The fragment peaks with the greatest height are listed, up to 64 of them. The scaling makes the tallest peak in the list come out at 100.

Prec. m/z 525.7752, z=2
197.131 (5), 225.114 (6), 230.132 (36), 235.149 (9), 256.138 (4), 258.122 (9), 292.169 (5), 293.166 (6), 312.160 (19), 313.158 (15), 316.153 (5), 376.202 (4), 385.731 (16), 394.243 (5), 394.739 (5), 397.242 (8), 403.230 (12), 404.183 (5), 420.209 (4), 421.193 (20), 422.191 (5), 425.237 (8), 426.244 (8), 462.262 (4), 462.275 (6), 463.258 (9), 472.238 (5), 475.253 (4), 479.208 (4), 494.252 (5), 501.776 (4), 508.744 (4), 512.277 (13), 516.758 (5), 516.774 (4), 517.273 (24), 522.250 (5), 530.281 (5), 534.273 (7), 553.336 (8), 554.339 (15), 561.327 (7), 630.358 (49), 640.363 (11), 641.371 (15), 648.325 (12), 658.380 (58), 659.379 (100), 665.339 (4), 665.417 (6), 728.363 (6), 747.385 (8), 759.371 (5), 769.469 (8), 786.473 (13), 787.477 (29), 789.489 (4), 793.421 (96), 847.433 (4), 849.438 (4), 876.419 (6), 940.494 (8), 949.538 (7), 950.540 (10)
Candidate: C(pam)VFLNVER
Probability correct: 95%
Could also be: none
Modified residues: propionamide on C1; Monoisotopic mass: 1049.5328 Da; Precursor error: +2.9 ppm; Matched intensity: 17%; Bond coverage: 5 of 7; Source protein: Putative GTP-binding protein 6 (GTPBP6, O43824); Protein's organism: Homo sapiens; Neutral mass: 1049.536 Da; Specificity: one end was not made by the enzyme; Order not fixed by the main ion series: C1-F3
Peak identities:
m/z 403.230: y3
m/z 421.193: b3
m/z 516.774: prec-H2O 2+
m/z 517.273: y4
m/z 534.273: b4
m/z 630.358: y5
m/z 648.325: b5
m/z 747.385: b6
m/z 876.419: b7

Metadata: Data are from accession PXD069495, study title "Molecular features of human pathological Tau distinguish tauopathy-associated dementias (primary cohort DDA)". The biological source of the sample is Homo sapiens. The sample: material: cerebral cortex; clinical group: chronic traumatic encephalopathy; extract: sarkosyl-insoluble fraction. Digestion enzyme: trypsin. Spectra from timsTOF Pro.